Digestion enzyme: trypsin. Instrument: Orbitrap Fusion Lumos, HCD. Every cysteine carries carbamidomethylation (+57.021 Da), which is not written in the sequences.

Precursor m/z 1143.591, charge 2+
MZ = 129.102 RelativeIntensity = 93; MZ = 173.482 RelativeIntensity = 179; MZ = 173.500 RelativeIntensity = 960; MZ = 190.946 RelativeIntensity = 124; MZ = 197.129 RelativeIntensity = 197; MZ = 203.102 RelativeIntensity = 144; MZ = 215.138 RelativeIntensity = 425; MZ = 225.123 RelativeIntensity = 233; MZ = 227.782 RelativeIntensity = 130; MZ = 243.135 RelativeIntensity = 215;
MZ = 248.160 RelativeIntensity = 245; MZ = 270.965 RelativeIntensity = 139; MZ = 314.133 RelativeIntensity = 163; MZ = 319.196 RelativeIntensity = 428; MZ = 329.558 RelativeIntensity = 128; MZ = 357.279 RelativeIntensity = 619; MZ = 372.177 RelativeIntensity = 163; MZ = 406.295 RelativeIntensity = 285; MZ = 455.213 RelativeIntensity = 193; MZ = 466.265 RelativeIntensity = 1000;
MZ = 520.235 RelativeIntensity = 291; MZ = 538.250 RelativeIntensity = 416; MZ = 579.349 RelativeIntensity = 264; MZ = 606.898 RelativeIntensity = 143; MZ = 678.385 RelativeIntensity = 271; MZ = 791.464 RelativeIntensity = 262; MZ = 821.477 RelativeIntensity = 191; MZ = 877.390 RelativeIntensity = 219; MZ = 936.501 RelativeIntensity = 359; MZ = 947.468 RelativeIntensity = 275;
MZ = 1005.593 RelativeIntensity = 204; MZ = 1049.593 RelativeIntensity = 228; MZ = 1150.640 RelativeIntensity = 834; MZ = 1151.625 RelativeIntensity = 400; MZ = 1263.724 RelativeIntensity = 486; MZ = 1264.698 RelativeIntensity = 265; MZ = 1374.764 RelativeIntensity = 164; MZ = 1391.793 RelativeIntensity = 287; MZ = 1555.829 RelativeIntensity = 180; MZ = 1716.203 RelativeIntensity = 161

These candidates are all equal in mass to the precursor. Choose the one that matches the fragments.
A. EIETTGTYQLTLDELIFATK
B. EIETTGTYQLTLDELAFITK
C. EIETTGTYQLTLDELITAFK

Candidate A.

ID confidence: 99%
Identified fragments:
248.160: y2+
319.196: y3+
466.265: y4+
579.349: y5+
821.477: y7+
936.501: y8+
1049.593: y9+
1150.640: y10+
1263.724: y11+
1391.793: y12+
243.135: b2+
372.177: b3+
129.102: y1-H2O+
1374.764: y12-NH3+
225.123: b2-H2O+
455.213: b4-H2O+
877.390: b8-H2O+
215.138: a2+
203.102: internal TT